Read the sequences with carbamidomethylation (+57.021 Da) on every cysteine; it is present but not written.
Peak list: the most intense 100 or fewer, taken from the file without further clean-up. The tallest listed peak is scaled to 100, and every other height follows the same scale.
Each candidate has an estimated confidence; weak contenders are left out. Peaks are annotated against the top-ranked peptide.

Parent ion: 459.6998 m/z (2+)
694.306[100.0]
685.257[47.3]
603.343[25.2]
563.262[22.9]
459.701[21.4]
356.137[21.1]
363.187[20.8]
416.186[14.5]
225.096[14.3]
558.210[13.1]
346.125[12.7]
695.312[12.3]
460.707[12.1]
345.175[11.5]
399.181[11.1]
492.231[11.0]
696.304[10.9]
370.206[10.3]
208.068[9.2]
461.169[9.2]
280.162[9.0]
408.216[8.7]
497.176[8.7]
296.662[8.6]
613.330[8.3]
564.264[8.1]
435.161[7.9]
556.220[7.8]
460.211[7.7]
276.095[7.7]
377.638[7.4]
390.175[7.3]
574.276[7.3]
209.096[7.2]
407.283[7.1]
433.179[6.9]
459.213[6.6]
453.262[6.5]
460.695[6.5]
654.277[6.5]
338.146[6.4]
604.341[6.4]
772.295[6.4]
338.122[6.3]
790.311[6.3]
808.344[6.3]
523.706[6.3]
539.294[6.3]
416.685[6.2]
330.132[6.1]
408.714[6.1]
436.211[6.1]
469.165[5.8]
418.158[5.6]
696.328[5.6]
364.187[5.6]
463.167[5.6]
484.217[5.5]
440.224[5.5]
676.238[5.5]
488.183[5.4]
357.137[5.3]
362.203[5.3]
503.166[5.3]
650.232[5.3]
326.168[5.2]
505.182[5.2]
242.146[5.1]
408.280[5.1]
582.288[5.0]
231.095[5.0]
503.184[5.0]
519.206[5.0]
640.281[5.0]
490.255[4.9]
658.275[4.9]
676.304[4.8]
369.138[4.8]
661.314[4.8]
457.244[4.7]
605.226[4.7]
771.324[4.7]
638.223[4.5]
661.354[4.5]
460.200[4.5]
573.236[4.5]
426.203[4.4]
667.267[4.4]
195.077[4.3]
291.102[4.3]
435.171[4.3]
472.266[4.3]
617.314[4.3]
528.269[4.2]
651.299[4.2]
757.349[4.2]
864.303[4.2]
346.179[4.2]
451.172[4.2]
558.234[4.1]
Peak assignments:
225.096: b2
330.132: int AEE
338.122: b3-18
345.175: y3-18
346.125: int EES
346.179: y3-18 M+1
356.137: b3
357.137: b3 M+1
363.187: y3
364.187: y3 M+1
377.638: b7-18^2+
416.186: y7^2+
416.685: y7^2+ M+1
459.701: precursor^2+
460.200: precursor^2+ M+1
461.169: int MAEE
492.231: y4
556.220: b5
563.262: y5
564.264: y5 M+1
676.304: y6-18
685.257: b6
694.306: y6
695.312: y6 M+1
772.295: b7
Proposed sequence: SHMAEESK 0.99
Modifications: none
Calculated monoisotopic mass: 917.3913 Da
Error: -6.8 ppm
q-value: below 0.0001
Protein match: Cdc42-interacting protein 4 (TRIP10, Q15642)
Position in protein: 180-187
Protein's organism: Homo sapiens

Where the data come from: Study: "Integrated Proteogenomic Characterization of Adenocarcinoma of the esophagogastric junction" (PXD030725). The sample is from Homo sapiens. Recorded for this sample: material: esophagogastric junction tissue. Enzymatic digestion was performed using trypsin. Instrument used: autoflex.